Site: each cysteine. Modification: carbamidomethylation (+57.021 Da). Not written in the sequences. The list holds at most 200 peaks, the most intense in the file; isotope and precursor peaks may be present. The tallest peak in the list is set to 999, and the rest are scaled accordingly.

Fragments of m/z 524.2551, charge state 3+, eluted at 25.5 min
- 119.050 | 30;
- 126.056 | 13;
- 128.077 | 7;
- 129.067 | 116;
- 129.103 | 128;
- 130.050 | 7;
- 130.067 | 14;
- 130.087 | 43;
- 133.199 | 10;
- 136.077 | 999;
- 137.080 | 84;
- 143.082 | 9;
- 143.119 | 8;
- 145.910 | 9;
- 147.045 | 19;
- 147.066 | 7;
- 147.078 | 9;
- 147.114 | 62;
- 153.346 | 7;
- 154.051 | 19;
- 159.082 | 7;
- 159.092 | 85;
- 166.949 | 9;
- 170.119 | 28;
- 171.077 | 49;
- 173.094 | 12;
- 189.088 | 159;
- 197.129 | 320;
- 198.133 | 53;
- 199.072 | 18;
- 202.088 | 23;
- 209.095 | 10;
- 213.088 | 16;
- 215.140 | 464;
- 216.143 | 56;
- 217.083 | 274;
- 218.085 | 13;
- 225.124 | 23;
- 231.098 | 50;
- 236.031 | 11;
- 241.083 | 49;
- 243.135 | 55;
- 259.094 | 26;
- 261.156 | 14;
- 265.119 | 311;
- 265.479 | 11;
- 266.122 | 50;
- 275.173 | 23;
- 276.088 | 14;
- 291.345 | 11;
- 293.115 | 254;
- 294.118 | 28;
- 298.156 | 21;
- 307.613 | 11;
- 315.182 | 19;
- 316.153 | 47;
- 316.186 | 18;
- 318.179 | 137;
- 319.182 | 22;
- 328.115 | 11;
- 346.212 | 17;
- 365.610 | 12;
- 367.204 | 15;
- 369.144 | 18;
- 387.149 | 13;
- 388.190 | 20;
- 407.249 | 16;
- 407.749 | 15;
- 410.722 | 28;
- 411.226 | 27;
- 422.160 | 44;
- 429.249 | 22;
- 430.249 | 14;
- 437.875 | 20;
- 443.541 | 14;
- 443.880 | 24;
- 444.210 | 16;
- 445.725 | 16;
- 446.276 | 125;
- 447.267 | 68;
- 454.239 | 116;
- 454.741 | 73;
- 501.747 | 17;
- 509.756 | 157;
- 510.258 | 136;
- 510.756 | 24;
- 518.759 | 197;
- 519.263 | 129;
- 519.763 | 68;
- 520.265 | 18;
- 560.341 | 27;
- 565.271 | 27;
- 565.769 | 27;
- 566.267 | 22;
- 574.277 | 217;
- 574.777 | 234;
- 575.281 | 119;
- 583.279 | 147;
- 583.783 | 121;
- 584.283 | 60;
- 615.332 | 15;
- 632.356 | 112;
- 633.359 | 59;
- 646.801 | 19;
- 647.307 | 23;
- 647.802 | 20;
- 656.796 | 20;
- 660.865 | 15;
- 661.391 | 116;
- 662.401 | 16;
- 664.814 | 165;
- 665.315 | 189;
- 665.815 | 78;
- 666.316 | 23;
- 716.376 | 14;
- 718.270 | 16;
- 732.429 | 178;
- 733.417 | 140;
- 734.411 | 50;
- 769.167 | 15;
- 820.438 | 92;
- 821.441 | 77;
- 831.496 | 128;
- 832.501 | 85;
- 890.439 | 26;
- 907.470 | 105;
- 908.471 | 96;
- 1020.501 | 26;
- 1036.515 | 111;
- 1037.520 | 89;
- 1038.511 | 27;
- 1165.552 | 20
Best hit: EIYEESSTWKGNK - confident, 99%
PTMs: none | Chemical formula: C69H103N17O25 | Monoisotopic mass: 1569.7311 Da | Mass error: +7.9 ppm | Intensity explained: 76% | Bonds covered: 11 of 12 | Neutral mass: 1569.743 Da | Order taken from the database: E1-I2
Fragment matches:
129.103: y1-H2O
130.087: y1-NH3
136.077: Imm-Y
137.080: Imm-Y+i
147.114: y1
159.092: Imm-W
171.077: internal ST-H2O
189.088: internal ST
199.072: internal ES-H2O
215.140: a2
216.143: a2+i
217.083: internal ES
218.085: internal ES+i
225.124: b2-H2O
231.098: internal EE-CO
241.083: internal EE-H2O
243.135: b2
259.094: internal EE
261.156: y2
265.119: internal YE-CO
266.122: internal YE-CO+i
293.115: internal YE
294.118: internal YE+i
315.182: internal WK
318.179: y3
319.182: y3+i
367.204: y6^2
388.190: b3-H2O
410.722: y7^2
411.226: y7^2+i
422.160: internal YEE
429.249: y4-NH3
443.541: y11^3
445.725: y8-NH3^2
446.276: y4
454.239: y8^2
454.741: y8^2+i
509.756: y9-H2O^2
510.258: y9-H2O^2+i
510.756: y9-H2O^2+2i
518.759: y9^2
519.263: y9^2+i
519.763: y9^2+2i
520.265: y9^2+3i
574.277: y10-H2O^2
574.777: y10-H2O^2+i
575.281: y10-H2O^2+2i
583.279: y10^2
583.783: y10^2+i
584.283: y10^2+2i
615.332: y5-NH3
632.356: y5
633.359: y5+i
646.801: b11-H2O^2
647.307: b11-H2O^2+i
664.814: y11^2
665.315: y11^2+i
665.815: y11^2+2i
666.316: y11^2+3i
716.376: y6-NH3
820.438: y7
821.441: y7+i
890.439: y8-NH3
907.470: y8
908.471: y8+i
1036.515: y9
1037.520: y9+i
1165.552: y10

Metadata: The sample was sourced from Homo sapiens. The enzyme used for digestion was trypsin. Dissociation method: HCD.